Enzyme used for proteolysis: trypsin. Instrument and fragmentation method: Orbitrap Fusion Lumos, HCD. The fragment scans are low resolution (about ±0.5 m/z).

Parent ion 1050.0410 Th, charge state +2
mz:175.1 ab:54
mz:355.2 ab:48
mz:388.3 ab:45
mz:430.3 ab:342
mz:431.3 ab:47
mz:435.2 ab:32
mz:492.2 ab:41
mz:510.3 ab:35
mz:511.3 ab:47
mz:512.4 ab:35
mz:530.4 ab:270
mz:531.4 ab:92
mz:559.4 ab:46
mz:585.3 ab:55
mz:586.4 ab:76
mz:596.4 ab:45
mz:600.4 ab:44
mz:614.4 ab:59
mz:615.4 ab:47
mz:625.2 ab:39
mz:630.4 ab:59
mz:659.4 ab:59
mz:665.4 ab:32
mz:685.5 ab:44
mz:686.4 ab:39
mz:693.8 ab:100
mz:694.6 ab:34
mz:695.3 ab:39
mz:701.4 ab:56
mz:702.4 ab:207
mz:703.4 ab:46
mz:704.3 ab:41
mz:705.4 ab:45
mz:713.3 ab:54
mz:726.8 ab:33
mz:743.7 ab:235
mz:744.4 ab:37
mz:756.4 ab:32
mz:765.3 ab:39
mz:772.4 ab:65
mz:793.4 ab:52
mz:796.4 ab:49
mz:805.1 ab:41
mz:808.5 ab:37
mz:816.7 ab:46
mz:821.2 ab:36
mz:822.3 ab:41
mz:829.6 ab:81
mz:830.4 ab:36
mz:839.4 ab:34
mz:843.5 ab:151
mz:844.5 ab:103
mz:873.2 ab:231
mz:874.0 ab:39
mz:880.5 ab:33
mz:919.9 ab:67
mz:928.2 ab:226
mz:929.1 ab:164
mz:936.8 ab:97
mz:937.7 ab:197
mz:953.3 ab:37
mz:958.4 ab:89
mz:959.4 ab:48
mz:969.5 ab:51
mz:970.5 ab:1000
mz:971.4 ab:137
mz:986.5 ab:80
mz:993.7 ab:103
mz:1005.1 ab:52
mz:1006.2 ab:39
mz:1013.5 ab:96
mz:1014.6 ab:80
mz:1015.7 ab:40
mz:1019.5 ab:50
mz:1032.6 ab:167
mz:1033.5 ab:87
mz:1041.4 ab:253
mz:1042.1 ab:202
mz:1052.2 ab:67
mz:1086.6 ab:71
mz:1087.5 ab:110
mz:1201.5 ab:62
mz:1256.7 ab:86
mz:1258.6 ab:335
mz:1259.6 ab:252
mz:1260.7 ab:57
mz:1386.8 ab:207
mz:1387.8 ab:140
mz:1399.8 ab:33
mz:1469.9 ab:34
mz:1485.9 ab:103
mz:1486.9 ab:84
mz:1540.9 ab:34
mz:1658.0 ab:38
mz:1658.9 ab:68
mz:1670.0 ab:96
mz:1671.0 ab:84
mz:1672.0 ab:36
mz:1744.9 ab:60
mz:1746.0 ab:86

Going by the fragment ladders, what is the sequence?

The precursor ion (m/z 1050.0410, charge 2+) has a neutral mass of 2098.067 Da.

y series | from C-terminus | start H2O + H+ (19.018):
y1 175.1: +156.1 = R
y? 430.3: +255.2 = a gap that may be R + V (this step gives no order)
y? 559.4: +129.1 = E
y? 630.4: +71.0 = A
y? 701.4: +71.0 = A
y? 772.4: +71.0 = A
y? 843.5: +71.1 = A
y? 958.4: +114.9 = D
y? 1086.6: +128.2 = K/Q
y? 1201.5: +114.9 = D
y? 1258.6: +57.1 = G
y? 1386.8: +128.2 = K/Q
y? 1485.9: +99.1 = V
y? 1658.0: +172.1 = a gap that may be A + T, or D + G (this step gives no order)
y? 1744.9: +86.9 = S
Last y ion to MH+: 354.2 = a gap, left open

In the b series, reading runs from the N-terminus and begins at a proton (1.007):
b? 355.2: +354.2 = a gap, left open
b? 614.4: +259.2 = a gap that may be C + R, or K/Q + M (this step gives no order)
b? 713.3: +98.9 = V
b? 1013.5: +300.2 = a gap that may be H + Y, or N + W (this step gives no order)
b? 1256.7: +243.2 = a gap that may be D + K/Q, or E + N, or G + W, or R + S (this step gives no order)
b? 1469.9: +213.2 = a gap that may be G + R, or N + V (this step gives no order)
b? 1540.9: +71.0 = A
b? 1670.0: +129.1 = E

Combined: [gap 354.2]S[gap 172.1]V(K/Q)GD(K/Q)DAAAAE[gap 255.2]R. These steps give only the mass of each gap.

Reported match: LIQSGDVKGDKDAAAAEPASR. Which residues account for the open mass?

LIQ accounts for the 354.2 gap (calc. 354.227).
GD accounts for the 172.1 gap (calc. 172.048).
PAS accounts for the 255.2 gap (calc. 255.122).
Total: 2098.065 Da calculated, 2098.067 Da from the precursor.

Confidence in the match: 0.99
Assignments:
| m/z | ion |
|---|---|
| 175.1 | y1 |
| 355.2 | b3 |
| 430.3 | y4 |
| 431.3 | y4+i |
| 559.4 | y5 |
| 586.4 | a6 |
| 596.4 | b6-H2O |
| 614.4 | b6 |
| 630.4 | y6 |
| 685.5 | a7 |
| 693.8 | y14^2 |
| 695.3 | b7-H2O |
| 701.4 | y7 |
| 713.3 | b7 |
| 743.7 | y15^2 |
| 772.4 | y8 |
| 829.6 | y17^2 |
| 843.5 | y9 |
| 844.5 | y9+i |
| 873.2 | y18^2 |
| 880.5 | b9-H2O |
| 958.4 | y10 |
| 959.4 | y10+i |
| 993.7 | y20^2 |
| 1013.5 | b10 |
| 1041.4 | precursor-H2O^2 |
| 1086.6 | y11 |
| 1201.5 | y12 |
| 1256.7 | b12 |
| 1258.6 | y13 |
| 1259.6 | y13+i |
| 1386.8 | y14 |
| 1387.8 | y14+i |
| 1469.9 | b15 |
| 1485.9 | y15 |
| 1486.9 | y15+i |
| 1540.9 | b16 |
| 1658.0 | y17 |
| 1670.0 | b17 |
| 1671.0 | b17+i |
| 1744.9 | y18 |